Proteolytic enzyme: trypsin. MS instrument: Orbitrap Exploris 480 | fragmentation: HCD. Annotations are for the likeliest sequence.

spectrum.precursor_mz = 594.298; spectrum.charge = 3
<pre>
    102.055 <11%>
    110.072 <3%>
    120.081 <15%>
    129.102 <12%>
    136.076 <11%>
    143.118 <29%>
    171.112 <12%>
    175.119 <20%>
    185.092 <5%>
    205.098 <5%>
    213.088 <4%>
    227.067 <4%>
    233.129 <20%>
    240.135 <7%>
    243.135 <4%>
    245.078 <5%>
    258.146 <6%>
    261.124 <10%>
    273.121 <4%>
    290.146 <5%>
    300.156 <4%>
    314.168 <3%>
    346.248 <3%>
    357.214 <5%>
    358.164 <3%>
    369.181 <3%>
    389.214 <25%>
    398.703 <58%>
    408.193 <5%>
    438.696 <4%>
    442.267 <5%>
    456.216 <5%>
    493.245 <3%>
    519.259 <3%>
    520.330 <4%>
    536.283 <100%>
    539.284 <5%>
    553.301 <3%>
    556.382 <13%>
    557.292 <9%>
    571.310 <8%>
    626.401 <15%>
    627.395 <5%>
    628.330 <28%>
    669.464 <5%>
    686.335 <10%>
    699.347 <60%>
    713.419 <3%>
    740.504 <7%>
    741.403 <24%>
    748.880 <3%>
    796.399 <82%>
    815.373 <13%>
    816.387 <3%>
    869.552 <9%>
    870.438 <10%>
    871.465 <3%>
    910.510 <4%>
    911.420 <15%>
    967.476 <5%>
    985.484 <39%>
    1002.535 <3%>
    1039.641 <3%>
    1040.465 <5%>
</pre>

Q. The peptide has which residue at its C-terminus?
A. R = arginine.

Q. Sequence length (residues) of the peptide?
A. It contains 15 residues.

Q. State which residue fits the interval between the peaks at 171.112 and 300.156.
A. The match is glutamate (E): gap 129.044, residue mass 129.043.

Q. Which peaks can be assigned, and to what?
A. 102.055 -> imm E | 120.081 -> imm F | 136.076 -> imm Y | 143.118 -> a2 | 171.112 -> b2 | 175.119 -> y1 | 185.092 -> int. DP-CO | 213.088 -> int. DP | 227.067 -> int. ED-H2O | 233.129 -> int. PY-CO | 240.135 -> int. EK-H2O | 243.135 -> int. LE | 245.078 -> int. ED | 258.146 -> int. EK | 261.124 -> int. PY | 273.121 -> y2-NH3 | 290.146 -> y2 | 300.156 -> b3 | 389.214 -> y3 | 398.703 -> y6 2+ | 408.193 -> int. PYF | 442.267 -> int. KEAL | 456.216 -> y7 2+ | 493.245 -> b9 2+ | 519.259 -> y4-NH3 | 536.283 -> y4 | 539.284 -> b5-H2O | 557.292 -> b5 | 628.330 -> b6 | 699.347 -> y5 | 796.399 -> y6 | 911.420 -> y7 | 967.476 -> b9-H2O | 985.484 -> b9 | 1040.465 -> y8

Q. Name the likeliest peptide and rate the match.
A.
1) GLEKEALEDPYFVDR: almost certain

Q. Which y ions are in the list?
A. y1, y2, y3, y4, y5, y6, y7 and y8.

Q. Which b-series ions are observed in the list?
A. b2, b3, b5, b6 and b9.

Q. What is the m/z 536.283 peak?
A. What appears at m/z 536.283 is y4, namely the last 4 residues (FVDR), charge 1+.